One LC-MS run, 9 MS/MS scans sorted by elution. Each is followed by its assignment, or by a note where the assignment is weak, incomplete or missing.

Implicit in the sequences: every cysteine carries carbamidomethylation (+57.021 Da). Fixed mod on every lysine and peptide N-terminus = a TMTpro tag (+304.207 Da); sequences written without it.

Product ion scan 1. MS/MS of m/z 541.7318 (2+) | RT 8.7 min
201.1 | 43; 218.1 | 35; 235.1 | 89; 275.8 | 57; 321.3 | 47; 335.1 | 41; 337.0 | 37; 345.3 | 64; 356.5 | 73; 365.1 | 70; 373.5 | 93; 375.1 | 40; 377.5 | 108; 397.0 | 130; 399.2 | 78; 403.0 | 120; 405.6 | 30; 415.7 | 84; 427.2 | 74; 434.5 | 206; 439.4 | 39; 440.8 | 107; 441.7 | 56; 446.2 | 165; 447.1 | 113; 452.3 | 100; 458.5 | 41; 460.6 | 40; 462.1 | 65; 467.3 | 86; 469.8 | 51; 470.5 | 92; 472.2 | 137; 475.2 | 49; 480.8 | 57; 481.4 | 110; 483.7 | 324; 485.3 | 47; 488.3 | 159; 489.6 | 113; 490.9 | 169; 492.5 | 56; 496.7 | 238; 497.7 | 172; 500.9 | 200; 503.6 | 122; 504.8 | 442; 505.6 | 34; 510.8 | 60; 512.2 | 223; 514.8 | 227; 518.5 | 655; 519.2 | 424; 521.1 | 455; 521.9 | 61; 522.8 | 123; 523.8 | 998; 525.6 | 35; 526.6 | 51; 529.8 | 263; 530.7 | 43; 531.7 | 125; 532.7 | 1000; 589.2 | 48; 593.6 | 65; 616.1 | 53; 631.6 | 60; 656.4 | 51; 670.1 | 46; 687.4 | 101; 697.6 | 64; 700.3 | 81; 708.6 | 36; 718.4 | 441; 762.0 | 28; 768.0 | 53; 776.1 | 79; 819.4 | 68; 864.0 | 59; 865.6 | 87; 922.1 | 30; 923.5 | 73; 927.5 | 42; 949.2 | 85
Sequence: none found

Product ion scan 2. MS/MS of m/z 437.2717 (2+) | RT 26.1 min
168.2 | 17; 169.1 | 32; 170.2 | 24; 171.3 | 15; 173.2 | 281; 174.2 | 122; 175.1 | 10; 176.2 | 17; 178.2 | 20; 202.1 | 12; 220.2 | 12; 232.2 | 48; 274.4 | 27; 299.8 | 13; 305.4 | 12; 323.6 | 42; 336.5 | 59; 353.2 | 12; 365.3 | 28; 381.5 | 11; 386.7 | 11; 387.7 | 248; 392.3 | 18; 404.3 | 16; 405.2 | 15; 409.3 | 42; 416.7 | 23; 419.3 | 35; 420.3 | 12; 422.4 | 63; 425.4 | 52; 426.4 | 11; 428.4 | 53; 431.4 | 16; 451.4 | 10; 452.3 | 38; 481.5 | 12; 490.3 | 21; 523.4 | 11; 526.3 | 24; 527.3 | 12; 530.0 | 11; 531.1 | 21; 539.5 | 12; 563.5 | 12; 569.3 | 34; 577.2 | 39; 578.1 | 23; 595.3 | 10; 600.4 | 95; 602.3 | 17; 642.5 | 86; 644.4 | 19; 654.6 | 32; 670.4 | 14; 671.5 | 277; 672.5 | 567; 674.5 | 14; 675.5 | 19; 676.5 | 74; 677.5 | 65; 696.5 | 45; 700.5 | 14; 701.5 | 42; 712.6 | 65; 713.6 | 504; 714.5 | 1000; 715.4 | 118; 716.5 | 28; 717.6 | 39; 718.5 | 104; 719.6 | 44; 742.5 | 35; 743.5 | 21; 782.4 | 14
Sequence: no confident match

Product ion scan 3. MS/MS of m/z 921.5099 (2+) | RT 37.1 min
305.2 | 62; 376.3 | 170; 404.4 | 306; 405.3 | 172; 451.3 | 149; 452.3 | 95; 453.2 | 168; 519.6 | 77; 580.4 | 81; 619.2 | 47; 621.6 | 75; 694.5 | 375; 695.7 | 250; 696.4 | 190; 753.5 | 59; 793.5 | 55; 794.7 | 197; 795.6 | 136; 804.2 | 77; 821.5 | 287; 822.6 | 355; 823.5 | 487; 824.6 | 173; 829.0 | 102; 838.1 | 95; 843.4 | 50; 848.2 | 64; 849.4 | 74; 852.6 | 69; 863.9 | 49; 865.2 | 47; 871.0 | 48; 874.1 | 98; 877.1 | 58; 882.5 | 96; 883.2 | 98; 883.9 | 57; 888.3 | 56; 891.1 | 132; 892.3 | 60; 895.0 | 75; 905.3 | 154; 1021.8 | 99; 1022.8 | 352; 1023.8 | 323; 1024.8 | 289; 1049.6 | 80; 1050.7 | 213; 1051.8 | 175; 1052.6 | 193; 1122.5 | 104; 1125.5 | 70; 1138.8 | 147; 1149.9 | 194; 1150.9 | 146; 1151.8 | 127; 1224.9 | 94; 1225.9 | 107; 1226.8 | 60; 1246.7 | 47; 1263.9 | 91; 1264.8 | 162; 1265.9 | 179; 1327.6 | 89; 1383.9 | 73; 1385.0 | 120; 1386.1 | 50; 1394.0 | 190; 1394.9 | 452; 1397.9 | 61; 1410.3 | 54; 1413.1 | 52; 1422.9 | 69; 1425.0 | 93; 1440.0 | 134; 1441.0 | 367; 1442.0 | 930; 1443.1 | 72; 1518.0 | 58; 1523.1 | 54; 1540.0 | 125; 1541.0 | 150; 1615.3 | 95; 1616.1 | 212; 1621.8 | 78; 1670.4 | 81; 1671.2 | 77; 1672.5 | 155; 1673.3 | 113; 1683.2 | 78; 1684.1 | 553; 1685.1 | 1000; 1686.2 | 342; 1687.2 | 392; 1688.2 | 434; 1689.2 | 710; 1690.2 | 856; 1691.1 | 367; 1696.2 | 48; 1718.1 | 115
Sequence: VGGTSDVEVNEK
Chance of being right: 0.60
Explained peaks: a1 (376.3), b1 (404.4), y1 (451.3), y2 (580.4), y3 (694.5), y4 (793.5), b6 (821.5), y6 (1021.8), b8 (1049.6)

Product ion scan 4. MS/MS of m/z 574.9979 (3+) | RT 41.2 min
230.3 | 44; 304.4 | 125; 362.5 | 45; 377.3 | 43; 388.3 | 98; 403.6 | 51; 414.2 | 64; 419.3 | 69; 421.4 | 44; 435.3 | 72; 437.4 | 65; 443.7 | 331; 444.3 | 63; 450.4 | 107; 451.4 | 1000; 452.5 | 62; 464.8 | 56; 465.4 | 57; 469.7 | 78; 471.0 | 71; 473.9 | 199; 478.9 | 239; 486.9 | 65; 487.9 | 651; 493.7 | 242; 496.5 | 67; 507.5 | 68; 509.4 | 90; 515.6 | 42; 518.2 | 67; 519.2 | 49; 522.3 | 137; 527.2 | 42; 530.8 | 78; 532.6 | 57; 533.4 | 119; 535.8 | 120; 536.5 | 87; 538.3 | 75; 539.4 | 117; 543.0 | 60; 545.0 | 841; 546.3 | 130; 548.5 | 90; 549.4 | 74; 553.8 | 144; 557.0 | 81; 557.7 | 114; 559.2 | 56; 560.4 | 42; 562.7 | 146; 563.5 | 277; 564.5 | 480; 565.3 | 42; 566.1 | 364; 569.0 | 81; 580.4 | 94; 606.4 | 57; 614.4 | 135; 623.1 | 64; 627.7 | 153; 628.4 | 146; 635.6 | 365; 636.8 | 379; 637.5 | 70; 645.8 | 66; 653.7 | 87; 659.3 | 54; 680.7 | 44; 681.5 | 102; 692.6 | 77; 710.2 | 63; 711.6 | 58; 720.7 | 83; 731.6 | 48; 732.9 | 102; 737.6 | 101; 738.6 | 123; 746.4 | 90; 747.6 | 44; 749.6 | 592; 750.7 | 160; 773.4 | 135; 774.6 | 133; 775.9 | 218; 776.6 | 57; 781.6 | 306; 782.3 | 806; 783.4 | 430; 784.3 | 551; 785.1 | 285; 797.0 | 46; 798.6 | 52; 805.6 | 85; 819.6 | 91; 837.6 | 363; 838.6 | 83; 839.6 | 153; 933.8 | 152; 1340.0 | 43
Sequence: PFSNSHNALK
Chance of being right: 0.95
Intensity explained: 27%
Species: Homo sapiens
Explained peaks: b5++ (419.3), y5++ (443.7), y1 (451.4), y1 iso1 (452.5), y2 (564.5), b8++ (580.4), y3 (635.6), b9++ (636.8), y4-H2O (731.6), y4 (749.6), y4 iso1 (750.7), b5-H2O (819.6), b5 (837.6), b5 iso1 (838.6)

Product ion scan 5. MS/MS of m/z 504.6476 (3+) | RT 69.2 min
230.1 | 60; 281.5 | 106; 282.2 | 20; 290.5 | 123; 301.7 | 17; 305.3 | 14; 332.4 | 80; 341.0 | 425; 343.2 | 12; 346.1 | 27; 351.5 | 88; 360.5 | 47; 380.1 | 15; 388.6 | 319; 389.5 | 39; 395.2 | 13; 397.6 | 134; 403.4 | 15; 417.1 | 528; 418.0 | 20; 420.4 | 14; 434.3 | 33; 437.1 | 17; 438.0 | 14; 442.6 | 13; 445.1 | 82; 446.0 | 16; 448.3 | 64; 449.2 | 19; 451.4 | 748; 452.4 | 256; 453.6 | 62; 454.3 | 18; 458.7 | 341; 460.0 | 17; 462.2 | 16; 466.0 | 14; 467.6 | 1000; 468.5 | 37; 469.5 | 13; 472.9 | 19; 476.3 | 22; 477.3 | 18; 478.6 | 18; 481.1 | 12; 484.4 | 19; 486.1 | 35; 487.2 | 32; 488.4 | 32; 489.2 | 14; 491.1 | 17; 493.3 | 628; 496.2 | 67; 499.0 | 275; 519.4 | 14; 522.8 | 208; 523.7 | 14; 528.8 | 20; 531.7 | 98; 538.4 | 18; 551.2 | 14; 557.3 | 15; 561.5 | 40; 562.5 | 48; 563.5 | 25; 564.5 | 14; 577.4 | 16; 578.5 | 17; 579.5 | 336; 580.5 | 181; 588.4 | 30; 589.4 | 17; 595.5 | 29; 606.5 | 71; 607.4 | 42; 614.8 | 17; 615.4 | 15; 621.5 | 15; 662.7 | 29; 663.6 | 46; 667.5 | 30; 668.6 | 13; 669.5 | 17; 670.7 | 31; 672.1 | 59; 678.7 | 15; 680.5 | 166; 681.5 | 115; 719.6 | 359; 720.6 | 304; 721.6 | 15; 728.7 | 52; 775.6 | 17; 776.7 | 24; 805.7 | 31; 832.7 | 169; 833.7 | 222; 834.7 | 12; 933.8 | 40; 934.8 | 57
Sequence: DVSLLTQK
Chance of being right: 0.95
Intensity explained: 54%
Species: Homo sapiens
Explained peaks: y2++ (290.5), y3++ (341.0), b4-H2O++ (351.5), b4++ (360.5), y4++ (397.6), b5++ (417.1), y1-NH3 (434.3), y5-H2O++ (445.1), y1 (451.4), y1 iso1 (452.4), b6++ (467.6), precursor-H2O+++ (499.0), b7++ (531.7), y2-NH3 (562.5), y2 (579.5), b3-H2O (588.4), b3 (606.5), y3 (680.5), b4 (719.6), b5 (832.7)

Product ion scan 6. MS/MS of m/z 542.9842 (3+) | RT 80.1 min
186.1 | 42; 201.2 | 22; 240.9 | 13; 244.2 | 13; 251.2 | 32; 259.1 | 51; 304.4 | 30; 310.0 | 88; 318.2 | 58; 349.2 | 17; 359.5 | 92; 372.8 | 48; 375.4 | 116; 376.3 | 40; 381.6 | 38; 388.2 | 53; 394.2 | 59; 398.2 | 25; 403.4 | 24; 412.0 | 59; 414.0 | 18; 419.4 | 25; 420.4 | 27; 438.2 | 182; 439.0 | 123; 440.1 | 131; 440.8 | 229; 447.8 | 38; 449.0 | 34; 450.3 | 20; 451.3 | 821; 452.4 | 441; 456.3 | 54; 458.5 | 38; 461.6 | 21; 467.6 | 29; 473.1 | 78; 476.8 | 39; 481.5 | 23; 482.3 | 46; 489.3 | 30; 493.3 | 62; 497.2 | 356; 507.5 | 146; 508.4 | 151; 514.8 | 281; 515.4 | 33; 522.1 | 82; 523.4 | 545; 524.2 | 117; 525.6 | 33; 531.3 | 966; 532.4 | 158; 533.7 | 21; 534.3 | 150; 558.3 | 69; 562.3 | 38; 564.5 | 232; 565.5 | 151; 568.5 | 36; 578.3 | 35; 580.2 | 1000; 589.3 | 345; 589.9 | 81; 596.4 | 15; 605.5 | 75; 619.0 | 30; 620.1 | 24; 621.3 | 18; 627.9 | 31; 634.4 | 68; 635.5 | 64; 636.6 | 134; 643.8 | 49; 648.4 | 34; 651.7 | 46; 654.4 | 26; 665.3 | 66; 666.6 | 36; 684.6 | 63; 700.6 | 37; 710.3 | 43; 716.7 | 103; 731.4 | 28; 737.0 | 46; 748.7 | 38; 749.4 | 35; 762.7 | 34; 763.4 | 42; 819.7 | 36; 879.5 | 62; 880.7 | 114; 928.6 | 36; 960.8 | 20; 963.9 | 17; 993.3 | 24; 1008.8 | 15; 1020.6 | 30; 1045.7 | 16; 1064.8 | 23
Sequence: MLEAENALK
Chance of being right: 0.55
Explained peaks: y4++ or b4++ (375.4), y5++ or b5++ (440.1), y1 (451.3), b6++ (497.2), b7-H2O++ (523.4), y2 (564.5), b8-H2O++ (580.2), b8++ (589.3)

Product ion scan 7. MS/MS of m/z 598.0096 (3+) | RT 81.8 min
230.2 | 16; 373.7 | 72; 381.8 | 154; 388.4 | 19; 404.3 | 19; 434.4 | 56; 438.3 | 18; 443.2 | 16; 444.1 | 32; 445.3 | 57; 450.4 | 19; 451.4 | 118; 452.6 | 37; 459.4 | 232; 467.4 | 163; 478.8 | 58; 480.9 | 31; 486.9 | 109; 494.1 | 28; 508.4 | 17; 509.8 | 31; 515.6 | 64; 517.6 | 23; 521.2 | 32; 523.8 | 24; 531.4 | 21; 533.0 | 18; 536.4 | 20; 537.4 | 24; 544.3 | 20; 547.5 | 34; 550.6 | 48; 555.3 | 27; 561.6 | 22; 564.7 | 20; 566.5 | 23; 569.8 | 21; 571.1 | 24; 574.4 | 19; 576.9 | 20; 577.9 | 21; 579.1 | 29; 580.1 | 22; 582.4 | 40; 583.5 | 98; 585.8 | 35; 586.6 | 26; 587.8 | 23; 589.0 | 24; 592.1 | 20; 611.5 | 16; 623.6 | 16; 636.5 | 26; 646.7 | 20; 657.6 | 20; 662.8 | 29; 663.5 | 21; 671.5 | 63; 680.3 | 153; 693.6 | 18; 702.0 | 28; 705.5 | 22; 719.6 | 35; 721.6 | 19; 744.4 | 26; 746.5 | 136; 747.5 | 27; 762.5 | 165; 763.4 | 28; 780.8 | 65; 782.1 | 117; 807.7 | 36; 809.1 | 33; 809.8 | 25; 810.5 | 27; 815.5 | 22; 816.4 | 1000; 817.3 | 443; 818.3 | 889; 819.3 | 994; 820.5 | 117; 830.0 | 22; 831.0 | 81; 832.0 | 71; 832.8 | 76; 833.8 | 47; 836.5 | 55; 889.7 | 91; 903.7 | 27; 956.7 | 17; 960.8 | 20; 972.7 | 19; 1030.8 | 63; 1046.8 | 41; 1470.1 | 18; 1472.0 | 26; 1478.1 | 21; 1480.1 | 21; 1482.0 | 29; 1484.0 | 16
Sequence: not identified

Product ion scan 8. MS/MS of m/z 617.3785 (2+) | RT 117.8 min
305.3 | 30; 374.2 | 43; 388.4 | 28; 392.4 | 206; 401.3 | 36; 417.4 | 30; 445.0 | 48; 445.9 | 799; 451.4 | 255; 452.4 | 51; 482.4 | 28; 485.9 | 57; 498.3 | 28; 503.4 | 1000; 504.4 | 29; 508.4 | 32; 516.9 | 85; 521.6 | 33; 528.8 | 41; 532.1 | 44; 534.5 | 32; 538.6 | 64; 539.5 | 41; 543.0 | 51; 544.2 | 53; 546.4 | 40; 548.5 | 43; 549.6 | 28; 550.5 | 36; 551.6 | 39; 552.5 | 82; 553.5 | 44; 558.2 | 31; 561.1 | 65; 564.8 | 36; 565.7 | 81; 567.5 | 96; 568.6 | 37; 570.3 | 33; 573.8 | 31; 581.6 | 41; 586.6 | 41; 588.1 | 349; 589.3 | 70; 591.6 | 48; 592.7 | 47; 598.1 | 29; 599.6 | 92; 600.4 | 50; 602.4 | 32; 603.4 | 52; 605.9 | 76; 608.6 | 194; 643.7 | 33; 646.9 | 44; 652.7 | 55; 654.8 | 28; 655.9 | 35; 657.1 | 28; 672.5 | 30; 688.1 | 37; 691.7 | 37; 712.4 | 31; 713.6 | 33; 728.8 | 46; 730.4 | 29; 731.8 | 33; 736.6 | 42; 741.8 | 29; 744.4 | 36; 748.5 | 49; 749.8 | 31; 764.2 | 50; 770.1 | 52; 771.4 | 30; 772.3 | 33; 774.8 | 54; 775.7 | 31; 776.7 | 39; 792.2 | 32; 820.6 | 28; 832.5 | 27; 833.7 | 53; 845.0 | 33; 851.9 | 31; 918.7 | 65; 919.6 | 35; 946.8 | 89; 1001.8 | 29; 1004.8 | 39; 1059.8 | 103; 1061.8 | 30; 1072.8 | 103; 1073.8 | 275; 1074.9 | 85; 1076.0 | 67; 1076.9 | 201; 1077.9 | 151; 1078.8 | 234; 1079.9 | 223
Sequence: unknown

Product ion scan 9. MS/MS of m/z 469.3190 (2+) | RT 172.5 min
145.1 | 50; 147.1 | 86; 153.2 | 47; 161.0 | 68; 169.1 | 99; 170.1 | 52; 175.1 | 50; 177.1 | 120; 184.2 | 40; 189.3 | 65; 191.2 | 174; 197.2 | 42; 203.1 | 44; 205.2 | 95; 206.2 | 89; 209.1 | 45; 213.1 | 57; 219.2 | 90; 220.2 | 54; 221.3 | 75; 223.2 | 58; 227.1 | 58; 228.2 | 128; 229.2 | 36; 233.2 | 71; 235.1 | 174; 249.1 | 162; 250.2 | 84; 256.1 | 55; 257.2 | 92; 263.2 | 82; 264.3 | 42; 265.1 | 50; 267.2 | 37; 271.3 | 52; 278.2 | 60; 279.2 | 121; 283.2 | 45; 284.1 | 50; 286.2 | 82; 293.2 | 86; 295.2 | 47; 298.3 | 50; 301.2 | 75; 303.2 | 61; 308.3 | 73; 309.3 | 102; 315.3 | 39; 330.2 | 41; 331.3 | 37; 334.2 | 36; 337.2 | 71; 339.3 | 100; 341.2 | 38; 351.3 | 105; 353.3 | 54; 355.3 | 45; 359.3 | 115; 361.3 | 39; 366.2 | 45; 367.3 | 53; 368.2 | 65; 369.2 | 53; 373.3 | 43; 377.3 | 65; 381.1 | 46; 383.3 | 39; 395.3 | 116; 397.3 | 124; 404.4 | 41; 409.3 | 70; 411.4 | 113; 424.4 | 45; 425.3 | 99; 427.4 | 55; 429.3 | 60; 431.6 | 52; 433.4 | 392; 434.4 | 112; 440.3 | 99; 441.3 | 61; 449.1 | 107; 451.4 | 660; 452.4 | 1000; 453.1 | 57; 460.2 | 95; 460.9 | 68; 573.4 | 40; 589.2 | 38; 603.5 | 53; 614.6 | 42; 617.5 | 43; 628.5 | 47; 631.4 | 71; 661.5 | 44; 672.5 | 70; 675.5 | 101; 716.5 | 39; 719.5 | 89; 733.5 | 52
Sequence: no confident match

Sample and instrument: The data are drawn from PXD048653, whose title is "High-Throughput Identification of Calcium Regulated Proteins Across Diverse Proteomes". The material is from Homo sapiens. Proteome integral solubility alteration (PISA) thermal stability assays were used to find proteins whose thermostability changes with calcium, across human cell lysate, yeast lysate and mouse mitochondria. In these runs, HEK293T lysates treated with EGTA, calcium, magnesium or calcium plus magnesium were heated over a 42-62 °C gradient, and the soluble fractions were TMTpro-multiplexed and fractionated. Recorded for this sample: strain: HEK293T; material: cell lysate, soluble fraction after heating; treatment: thermal gradient 42-62 °C (PISA). Protein cleavage by trypsin. Run on Orbitrap Eclipse, fragmented with CID. MS2 resolution: low (0.5 m/z tolerance).